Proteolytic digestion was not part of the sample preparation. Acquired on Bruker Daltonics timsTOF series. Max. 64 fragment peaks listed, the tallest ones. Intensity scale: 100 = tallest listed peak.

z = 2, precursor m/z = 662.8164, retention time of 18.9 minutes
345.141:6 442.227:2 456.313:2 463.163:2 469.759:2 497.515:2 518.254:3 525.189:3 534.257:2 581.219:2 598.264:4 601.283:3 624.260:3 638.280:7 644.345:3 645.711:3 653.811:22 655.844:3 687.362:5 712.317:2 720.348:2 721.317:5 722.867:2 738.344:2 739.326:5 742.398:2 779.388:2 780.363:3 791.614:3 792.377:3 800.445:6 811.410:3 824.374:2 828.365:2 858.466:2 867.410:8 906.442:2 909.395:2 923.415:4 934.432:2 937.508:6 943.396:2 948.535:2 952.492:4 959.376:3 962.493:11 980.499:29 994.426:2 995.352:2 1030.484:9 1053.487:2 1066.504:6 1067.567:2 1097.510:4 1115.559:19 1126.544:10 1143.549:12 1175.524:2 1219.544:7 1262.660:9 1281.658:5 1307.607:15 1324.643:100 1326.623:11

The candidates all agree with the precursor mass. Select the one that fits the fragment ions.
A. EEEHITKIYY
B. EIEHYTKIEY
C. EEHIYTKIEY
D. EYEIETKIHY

Choice A, EEEHITKIYY. Count the b and y ions that match: 10 for A, 1 for B, 1 for C and 1 for D.

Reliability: 0.99
What each peak is:
345.141 y2 +YY
687.362 y5 +TKI
800.445 y6 +I
937.508 y7 +H
525.189 b4
638.280 b5 +I
739.326 b6 +T
867.410 b7 +K
980.499 b8 +I
1143.549 b9 +Y
721.317 b6-H2O
962.493 b8-H2O
1126.544 b9-NH3
952.492 a8
1115.559 a9
653.811 parent-H2O++
1324.643 parent
456.313 internal ITKI